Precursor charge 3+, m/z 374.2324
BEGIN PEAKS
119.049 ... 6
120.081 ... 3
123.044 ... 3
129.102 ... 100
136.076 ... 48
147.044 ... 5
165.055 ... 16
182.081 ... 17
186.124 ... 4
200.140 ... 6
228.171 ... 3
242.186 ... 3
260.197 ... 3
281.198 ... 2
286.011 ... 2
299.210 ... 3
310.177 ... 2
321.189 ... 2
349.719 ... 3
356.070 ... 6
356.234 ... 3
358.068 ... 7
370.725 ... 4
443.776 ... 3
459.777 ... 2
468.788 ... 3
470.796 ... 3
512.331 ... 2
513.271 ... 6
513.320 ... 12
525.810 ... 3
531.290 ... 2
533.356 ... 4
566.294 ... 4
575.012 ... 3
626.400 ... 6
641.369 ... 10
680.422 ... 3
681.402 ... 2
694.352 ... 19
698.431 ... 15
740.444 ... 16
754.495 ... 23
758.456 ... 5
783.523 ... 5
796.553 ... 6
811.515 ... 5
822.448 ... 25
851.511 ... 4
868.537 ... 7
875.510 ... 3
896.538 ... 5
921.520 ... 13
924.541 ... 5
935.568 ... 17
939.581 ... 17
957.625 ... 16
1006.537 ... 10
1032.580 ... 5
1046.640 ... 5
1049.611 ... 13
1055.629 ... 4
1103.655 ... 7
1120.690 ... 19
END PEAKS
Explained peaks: 182.081 is y1 +Y; 310.177 is y2 +K; 935.568 is y7; 186.124 is b2 +GK; 299.210 is b3 +I; 698.431 is b6 +RKD; 349.719 is b6^2; 811.515 is b7 +L; 459.777 is y7-NH3^2; 1046.640 is y8-NH3; 281.198 is b3-H2O; 680.422 is b6-H2O; 681.402 is b6-NH3; 783.523 is a7; 1120.690 is parent; 136.076 is immonium Y
Top candidate: GKIRKDLKY
Probability correct: 0.99
Elemental formula: C51H89N15O13; Calculated mass: 1119.6764 Da; Bond coverage: 5 of 8; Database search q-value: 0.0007; Species: Homo sapiens; Neutral mass: 1119.675 Da; Stretches of unproven order: G1-K2, R4-D6
Likely interfering peptide: AKVKQRIDY, charge 3, m/z 374.22; its peaks: 200.140 is b2; 566.294 is y4; 694.352 is y5; 822.448 is y6; 921.520 is y7; 1049.611 is y8

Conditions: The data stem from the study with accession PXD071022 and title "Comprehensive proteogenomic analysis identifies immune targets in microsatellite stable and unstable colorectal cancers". The material is from Homo sapiens. Recorded for this sample: material: primary tumor tissue (colon); clinical group: colorectal adenocarcinoma; extract: HLA class I peptides (W6/32 immunoprecipitation). No protease was used to prepare these peptides. Mass spectrometer: Orbitrap Ascend.